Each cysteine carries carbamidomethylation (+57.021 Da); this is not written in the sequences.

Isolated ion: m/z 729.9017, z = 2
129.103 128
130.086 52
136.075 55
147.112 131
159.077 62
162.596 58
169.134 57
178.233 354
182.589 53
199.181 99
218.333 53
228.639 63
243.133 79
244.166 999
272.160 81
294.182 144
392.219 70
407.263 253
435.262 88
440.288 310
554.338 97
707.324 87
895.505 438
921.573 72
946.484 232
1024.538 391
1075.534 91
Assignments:
129.103: y1-H2O
130.086: y1-NH3
147.112: y1
243.133: internal LE
244.166: y2
294.182: a3
407.263: a4
435.262: b4
440.288: y4
554.338: y5
895.505: y8
1024.538: y9
Peptide call: [-17.0265]-QPLLENNINPVPK 0.99
Chemical formula: C66H107N17O20
Precursor error: +0.7 ppm
Bond coverage: 6 of 12
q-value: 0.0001
Organism: Trichoplusia ni
Order not fixed by the main ion series: Q1-L4, N6-I8, P10-V11

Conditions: Organisms in this study: Spodoptera frugiperda and Trichoplusia ni. The protease here was trypsin. The software merged each recognised isotope cluster into one peak at charge 1.